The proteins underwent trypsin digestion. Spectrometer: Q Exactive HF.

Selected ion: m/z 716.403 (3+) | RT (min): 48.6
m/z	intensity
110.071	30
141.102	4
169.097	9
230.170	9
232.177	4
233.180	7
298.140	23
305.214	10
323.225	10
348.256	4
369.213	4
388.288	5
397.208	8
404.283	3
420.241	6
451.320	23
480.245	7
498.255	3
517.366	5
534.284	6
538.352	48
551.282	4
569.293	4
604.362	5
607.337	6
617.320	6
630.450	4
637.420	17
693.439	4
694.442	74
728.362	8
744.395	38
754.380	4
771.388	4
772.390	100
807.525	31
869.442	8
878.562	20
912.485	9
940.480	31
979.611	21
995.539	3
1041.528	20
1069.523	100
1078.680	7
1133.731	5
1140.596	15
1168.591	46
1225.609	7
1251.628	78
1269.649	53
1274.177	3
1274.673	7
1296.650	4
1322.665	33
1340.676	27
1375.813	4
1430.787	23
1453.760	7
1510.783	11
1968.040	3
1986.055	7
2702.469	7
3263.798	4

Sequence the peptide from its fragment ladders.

The precursor has m/z 716.403 and charge 3+, which gives a neutral mass of 2146.187 Da.

Here is the y series, read from the C-terminus and starting from water plus a proton (19.018):
y1 451.320: +432.302 = K(+304.21)
y2 538.352: +87.032 = S
y3 637.420: +99.068 = V
y4 694.442: +57.022 = G
y5 807.525: +113.083 = L/I
y6 878.562: +71.037 = A
y7 979.611: +101.049 = T
y8 1078.680: +99.069 = V
y(n) 1375.813: +297.133 = an unread stretch
Final y -> MH+: 771.38 = an unread stretch

b series, read from the N-terminus, beginning at a proton (1.007):
b1 420.241: +419.234 = D with the terminal +304.21
b2 534.284: +114.043 = N
b4 772.390: +238.106 = a gap (could be H + T, in either order)
b5 869.442: +97.052 = P
b6 940.480: +71.038 = A
b7 1069.523: +129.043 = E
b8 1168.591: +99.068 = V
b9 1269.649: +101.058 = T
b10 1340.676: +71.027 = A
b11 1453.760: +113.084 = L/I
b12 1510.783: +57.023 = G
Difference between MH+ less water and the last b ion: 618.40 = a gap (could be K(+304.21) + W, in either order)

Result: [TMTpro]-DN[238.106]PAEVTALGVSK[TMTpro], incomplete where a mass is shown. L is written for L/I.

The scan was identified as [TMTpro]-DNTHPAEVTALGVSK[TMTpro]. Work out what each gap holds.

TH accounts for the 238.106 gap (calc. 238.107).
Its calculated mass is 2146.188 Da, and the precursor gives 2146.187.

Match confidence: firm, 99%
Assignments:
110.071 immonium H
141.102 int PA-CO
169.097 int PA
298.140 int PAE
305.214 cleaved tag
397.208 int PAEV
420.241 b1
451.320 y1
498.255 int PAEVT
534.284 b2
538.352 y2
569.293 int PAEVTA
604.362 y9(2+)
607.337 a3
617.320 b3-H2O
637.420 y3
694.442 y4
744.395 a4
754.380 b4-H2O
772.390 b4
807.525 y5
869.442 b5
878.562 y6
912.485 a6
940.480 b6
979.611 y7
1041.528 a7
1069.523 b7
1078.680 y8
1140.596 a8
1168.591 b8
1251.628 b9-H2O
1269.649 b9
1322.665 b10-H2O
1340.676 b10
1375.813 y11
1453.760 b11
1510.783 b12